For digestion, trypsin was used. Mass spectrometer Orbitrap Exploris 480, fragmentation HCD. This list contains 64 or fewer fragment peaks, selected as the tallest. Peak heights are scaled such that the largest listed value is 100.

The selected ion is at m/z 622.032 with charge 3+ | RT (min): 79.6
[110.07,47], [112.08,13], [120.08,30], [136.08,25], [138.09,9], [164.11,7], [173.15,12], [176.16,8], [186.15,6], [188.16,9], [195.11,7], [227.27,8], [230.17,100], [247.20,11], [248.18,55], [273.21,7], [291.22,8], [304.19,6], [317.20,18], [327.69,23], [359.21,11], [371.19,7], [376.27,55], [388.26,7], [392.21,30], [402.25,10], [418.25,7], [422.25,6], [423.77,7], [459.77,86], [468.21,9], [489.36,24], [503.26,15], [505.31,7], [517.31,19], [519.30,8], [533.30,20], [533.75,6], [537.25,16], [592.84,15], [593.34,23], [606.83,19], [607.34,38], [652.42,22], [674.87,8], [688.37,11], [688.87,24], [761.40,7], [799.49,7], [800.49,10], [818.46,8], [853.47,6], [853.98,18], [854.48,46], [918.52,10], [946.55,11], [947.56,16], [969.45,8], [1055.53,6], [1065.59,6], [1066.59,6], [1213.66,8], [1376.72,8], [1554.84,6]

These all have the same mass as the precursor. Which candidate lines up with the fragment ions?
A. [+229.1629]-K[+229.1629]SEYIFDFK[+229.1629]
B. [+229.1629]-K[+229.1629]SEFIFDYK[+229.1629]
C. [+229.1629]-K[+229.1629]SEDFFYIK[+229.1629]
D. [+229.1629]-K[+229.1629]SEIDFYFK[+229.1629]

Which one? C, [+229.1629]-K[+229.1629]SEDFFYIK[+229.1629].

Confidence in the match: 0.99
Ions assigned:
120.08 → immonium F
136.08 → immonium Y
230.17 → tag ion
376.27 → y1
402.25 → b3(2+)
459.77 → b4(2+)
489.36 → y2
533.30 → b5(2+)
606.83 → b6(2+)
652.42 → y3
688.37 → b7(2+)
799.49 → y4
918.52 → b4
946.55 → y5
1065.59 → b5
1066.59 → b5 isotope